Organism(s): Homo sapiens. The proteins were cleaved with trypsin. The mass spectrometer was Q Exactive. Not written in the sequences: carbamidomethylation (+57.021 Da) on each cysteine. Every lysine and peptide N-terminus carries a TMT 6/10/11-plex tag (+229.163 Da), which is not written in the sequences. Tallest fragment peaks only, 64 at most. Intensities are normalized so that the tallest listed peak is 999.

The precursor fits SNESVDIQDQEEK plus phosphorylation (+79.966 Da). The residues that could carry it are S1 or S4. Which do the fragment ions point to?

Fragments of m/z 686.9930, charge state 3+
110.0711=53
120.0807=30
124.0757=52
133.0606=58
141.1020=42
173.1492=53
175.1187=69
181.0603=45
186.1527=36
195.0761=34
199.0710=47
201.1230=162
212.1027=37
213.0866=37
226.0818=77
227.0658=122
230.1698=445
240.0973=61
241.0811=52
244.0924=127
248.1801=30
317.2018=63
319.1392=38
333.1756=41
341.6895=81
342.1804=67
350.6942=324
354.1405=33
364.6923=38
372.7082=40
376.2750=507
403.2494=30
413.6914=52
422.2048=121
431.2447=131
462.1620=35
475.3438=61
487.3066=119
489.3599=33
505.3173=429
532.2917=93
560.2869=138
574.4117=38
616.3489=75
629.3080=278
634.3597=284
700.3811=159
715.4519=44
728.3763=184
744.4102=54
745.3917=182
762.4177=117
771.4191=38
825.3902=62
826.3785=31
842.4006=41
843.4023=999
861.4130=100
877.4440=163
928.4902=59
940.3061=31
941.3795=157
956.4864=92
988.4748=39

There is a fit between b1 at 317.2018, b2 at 431.2447 and b3 at 560.2869 and S4, and none between b1 at 317.2018, b2 at 431.2447 and b3 at 560.2869 and S1. The answer is S4, corresponding to SNES[+79.9663]VDIQDQEEK.

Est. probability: 99%
Peak assignments: 376.2750 y1; 505.3173 y2; 634.3597 y3; 762.4177 y4; 877.4440 y5; 317.2018 b1; 431.2447 b2; 560.2869 b3; 941.3795 b6; 487.3066 y2-H2O; 616.3489 y3-H2O; 744.4102 y4-H2O; 745.3917 y4-NH3; 372.7082 y4-H2O(2+); 988.4748 y6-NH3; 629.3080 b4-H3PO4; 728.3763 b5-H3PO4; 843.4023 b6-H3PO4; 956.4864 b7-H3PO4; 403.2494 a2; 532.2917 a3; 226.0818 internal-NE-H2O; 244.0924 internal-NE; 230.1698 cleaved tag